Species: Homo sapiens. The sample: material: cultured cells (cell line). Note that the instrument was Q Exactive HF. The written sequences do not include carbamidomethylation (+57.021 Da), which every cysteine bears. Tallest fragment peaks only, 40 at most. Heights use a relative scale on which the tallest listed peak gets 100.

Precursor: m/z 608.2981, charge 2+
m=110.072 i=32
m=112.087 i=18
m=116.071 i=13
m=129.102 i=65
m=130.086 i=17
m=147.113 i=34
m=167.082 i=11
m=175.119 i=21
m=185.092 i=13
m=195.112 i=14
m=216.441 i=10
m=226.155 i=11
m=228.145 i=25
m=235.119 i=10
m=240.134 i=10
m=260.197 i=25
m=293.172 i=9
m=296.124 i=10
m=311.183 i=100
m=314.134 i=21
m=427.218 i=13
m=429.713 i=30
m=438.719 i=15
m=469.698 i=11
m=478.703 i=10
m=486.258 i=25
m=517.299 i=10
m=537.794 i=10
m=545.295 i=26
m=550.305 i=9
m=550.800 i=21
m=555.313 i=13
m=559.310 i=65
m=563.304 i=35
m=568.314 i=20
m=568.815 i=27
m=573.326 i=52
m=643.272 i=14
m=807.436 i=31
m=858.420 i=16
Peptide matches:
* RAT[Phospho]PHPSELK (99%)
Mods: phosphorylation on T3 | Calculated mass: 1214.5809 Da | Precursor error: +0.6 ppm | Share of listed intensity explained: 74% | Bonds covered: 5 of 9 | Species: Homo sapiens | Measured neutral mass: 1214.582 Da
Labelled peaks: 110.072: imm H; 112.087: imm R-NH3; 129.102: y1-H2O; 130.086: y1-NH3; 147.113: y1; 167.082: internal PS-H2O; 185.092: internal PS; 228.145: b2; 235.119: internal PH; 260.197: y2; 296.124: internal PSE-H2O; 311.183: b3-H3PO4; 314.134: internal PSE; 427.218: internal PSEL; 429.713: b8-H3PO4(2+); 469.698: b8-H2O(2+); 478.703: b8(2+); 486.258: b9-H3PO4(2+); 545.295: b5-H3PO4; 555.313: y5-H2O; 559.310: p-H3PO4(2+); 573.326: y5; 643.272: b5; 807.436: y7; 858.420: b8-H3PO4